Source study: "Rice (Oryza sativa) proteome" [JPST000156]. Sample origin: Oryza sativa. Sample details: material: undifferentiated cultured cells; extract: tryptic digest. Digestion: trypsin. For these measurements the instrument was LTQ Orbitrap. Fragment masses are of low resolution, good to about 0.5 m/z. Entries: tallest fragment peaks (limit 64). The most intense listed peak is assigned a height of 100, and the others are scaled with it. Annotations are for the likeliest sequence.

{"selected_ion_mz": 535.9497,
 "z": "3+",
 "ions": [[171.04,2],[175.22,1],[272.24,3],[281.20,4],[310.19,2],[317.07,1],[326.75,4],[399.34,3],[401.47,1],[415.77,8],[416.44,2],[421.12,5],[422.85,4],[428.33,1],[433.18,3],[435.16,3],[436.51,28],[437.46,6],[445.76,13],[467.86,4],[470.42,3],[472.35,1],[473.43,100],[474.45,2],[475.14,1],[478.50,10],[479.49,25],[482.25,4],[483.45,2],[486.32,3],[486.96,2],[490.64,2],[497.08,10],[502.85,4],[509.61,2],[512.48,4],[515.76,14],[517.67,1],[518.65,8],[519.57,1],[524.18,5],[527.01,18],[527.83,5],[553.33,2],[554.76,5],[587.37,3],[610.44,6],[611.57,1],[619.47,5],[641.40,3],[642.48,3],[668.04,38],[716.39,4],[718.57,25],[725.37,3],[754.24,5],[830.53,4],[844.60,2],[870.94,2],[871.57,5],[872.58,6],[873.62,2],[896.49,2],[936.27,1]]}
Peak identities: b3 272.24 | y4 416.44 | y12(3+) 445.76 | y13-H2O(3+) 473.43 | y13(3+) 479.49 | y14-H2O(3+) 497.08 | b10(2+) 527.01 | y10(2+) 554.76 | y11(2+) 619.47 | y12(2+) 668.04 | b14(2+) 716.39 | y13(2+) 718.57
Likeliest peptide: VATPEQAQEVHAAVR
Assignment confidence: 0.99
Mods: none; Chemical formula: C68H112N22O23; Error: +0.1 ppm; Intensity explained: 55%; Bonds covered: 7 of 14; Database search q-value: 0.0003